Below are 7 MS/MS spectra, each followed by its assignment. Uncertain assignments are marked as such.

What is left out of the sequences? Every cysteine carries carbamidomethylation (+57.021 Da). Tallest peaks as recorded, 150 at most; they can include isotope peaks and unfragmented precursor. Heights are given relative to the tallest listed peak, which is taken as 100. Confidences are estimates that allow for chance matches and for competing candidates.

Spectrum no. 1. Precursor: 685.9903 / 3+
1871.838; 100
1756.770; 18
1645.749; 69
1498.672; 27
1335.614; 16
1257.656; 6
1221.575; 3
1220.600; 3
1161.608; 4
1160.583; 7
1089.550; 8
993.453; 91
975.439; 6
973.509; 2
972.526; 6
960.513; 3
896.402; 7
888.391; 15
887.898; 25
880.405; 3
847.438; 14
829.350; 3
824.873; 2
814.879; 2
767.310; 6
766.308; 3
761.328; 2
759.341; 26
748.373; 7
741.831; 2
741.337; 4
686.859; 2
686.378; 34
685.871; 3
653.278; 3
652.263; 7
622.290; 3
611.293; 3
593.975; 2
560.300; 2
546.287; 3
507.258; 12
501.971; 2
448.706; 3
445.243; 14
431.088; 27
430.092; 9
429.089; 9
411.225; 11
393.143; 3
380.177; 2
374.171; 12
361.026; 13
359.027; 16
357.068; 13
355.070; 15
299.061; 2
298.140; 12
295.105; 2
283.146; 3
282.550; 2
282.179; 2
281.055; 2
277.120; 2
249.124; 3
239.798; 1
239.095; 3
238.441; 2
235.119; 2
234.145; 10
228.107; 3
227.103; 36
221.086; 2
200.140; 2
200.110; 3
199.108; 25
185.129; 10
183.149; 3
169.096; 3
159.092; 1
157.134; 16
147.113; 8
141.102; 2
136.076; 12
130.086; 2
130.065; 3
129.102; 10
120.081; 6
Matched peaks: 147.11: y1+, 234.15: y2+, 507.26: y4+, 622.29: y5+, 759.34: y6+, 380.18: y6++, 896.40: y7+, 448.71: y7++, 993.45: y8+, 1220.60: y10+, 1335.61: y11+, 1498.67: y12+, 1645.75: y13+, 887.90: y14++, 1871.84: y15+, 185.13: b2+, 282.18: b3+, 411.23: b4+, 1160.58: b10+, 129.10: y1-H2O+, 130.09: y1-NH3+, 741.34: y6-H2O+, 975.44: y8-H2O+, 1756.77: y14-H2O+, 157.13: a2+, 141.10: int. AP-CO, 169.10: int. AP, 199.11: int. PE-CO, 227.10: int. PE, 235.12: int. PH, 249.12: int. EF-CO, 277.12: int. EF, 298.14: int. APE, 374.17: int. PEF, 393.14: int. YDN, 652.26: int. PEFYD, 766.31: int. PEFYDN, 120.08: imm(F), 136.08: imm(Y), 159.09: imm(W), 200.11: int. PE-CO iso1, 228.11: int. PE iso1
Match: IAPEFYDNLPHHDSWSK
Estimated confidence: 99%
Other candidates: none
Precursor mass error: +0.2 ppm

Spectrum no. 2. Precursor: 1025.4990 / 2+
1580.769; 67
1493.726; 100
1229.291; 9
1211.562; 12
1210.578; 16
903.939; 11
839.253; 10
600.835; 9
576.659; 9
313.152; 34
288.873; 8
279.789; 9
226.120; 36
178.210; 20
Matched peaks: 1210.58: y10+, 1493.73: y13+, 1580.77: y14+, 226.12: int. PQ, 313.15: int. PQS
Match: LMPQSPSVDLYSLSNNER
Estimated confidence: 60%
Other candidates: none

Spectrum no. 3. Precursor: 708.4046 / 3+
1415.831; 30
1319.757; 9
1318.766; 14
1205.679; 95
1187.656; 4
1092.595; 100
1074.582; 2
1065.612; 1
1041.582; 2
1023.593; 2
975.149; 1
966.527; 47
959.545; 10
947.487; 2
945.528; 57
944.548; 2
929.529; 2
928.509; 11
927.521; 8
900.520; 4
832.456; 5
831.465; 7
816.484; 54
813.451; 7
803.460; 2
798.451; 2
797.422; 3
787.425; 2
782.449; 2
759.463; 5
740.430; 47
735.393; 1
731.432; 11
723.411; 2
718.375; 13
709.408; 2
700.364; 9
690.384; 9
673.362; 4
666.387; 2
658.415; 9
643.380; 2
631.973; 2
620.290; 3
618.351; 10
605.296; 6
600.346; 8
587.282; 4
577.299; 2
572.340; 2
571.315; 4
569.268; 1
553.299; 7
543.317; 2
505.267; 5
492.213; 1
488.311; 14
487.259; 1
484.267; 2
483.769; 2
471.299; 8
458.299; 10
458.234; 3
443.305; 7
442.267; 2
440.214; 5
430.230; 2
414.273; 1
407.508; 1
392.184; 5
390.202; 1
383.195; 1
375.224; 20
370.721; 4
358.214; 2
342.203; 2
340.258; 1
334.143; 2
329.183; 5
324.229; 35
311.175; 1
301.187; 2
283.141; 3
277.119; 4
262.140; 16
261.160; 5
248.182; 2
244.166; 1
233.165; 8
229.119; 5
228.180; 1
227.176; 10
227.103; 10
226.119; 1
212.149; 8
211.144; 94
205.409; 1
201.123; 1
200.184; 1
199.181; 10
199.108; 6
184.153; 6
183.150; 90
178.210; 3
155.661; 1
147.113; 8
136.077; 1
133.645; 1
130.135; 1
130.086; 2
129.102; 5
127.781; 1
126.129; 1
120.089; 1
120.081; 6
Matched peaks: 147.11: y1+, 458.30: y4+, 643.38: y6+, 740.43: y7+, 370.72: y7++, 966.53: y9+, 483.77: y9++, 1065.61: y10+, 227.18: b2+, 340.26: b3+, 618.35: b5+, 731.43: b6+, 959.55: b8+, 129.10: y1-H2O+, 130.09: y1-NH3+, 723.41: y7-NH3+, 600.35: b5-H2O+, 199.18: a2+, 136.08: imm(Y), 200.18: a2+ iso1, 228.18: b2+ iso1, 484.27: y9++ iso1
Match: IIIYDIIDVVPEPGQPLTK
Estimated confidence: 99%
Other candidates: none
Precursor mass error: -0.3 ppm

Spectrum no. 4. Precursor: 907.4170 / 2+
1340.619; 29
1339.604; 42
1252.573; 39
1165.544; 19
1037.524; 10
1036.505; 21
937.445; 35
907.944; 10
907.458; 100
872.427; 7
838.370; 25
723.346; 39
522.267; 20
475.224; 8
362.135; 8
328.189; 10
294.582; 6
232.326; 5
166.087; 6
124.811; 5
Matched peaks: 522.27: y4+, 723.35: y6+, 838.37: y7+, 937.45: y8+, 1036.51: y9+, 1165.54: y10+, 1252.57: y11+, 1339.60: y12+, 328.19: b3+, 475.22: b4+, 1340.62: y12+ iso1
Match: IDVM[+15.9949]SSEVVDSNPYSR
Estimated confidence: 99%
Other candidates: none
Precursor mass error: -0.3 ppm

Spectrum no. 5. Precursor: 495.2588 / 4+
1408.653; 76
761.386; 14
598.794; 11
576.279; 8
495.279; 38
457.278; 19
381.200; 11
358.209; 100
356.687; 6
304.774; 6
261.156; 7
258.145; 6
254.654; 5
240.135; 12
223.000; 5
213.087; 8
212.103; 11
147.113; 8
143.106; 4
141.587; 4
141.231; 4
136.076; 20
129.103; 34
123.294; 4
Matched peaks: 147.11: y1+, 261.16: y2+, 358.21: y3+, 457.28: y4+, 258.15: b2+, 598.79: b10++, 1408.65: b12+, 129.10: y1-H2O+, 240.14: b2-H2O+, 212.10: int. PN, 213.09: int. PD
Match: KEPEEQPKETPDIVPNK
Estimated confidence: 90%
Other candidates: none
Precursor mass error: +0.3 ppm

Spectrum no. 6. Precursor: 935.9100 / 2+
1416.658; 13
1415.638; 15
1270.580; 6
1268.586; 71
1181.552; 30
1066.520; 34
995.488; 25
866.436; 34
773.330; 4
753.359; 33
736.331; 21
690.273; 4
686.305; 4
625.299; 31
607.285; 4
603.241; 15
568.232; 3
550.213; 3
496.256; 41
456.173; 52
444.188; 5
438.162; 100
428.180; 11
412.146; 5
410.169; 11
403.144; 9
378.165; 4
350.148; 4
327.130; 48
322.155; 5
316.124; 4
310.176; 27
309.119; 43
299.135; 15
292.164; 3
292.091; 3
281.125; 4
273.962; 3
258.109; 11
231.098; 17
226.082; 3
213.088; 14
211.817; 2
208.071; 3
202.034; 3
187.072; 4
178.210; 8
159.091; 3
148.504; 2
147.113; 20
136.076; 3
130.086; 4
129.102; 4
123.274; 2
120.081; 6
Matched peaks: 147.11: y1+, 310.18: y2+, 496.26: y3+, 625.30: y4+, 753.36: y5+, 866.44: y6+, 995.49: y7+, 1066.52: y8+, 1181.55: y9+, 1268.59: y10+, 1415.64: y11+, 226.08: b2+, 327.13: b3+, 456.17: b4+, 603.24: b5+, 690.27: b6+, 129.10: y1-H2O+, 130.09: y1-NH3+, 292.16: y2-H2O+, 607.29: y4-H2O+, 736.33: y5-NH3+, 208.07: b2-H2O+, 309.12: b3-H2O+, 438.16: b4-H2O+, 299.14: a3+, 428.18: a4+, 187.07: int. DA, 213.09: int. TE-H2O, 231.10: int. TE, 258.11: int. QE, 322.16: int. WY-CO, 350.15: int. WY, 378.17: int. TEF, 403.14: int. SDAE, 444.19: int. QEW, 120.08: imm(F), 136.08: imm(Y), 159.09: imm(W)
Match: [-17.0265]-QNTEFSDAEIQEWYK
Estimated confidence: 99%
Other candidates: none
Precursor mass error: -0.1 ppm

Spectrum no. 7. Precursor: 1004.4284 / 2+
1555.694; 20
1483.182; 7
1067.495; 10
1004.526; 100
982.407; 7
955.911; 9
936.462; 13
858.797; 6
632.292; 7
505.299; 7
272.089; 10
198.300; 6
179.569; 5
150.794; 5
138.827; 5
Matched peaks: 936.46: y8+, 1067.50: y9+, 1555.69: y14+, 272.09: b3-H2O+
Match: DSSYGGPNYMEETTTEVK
Estimated confidence: 60%
Other candidates: none

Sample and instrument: Species listed for the study: Spodoptera frugiperda and Trichoplusia ni. The peptides result from digestion with trypsin. Fragment m/z values are singly charged equivalents where a charge could be assigned, and as recorded otherwise.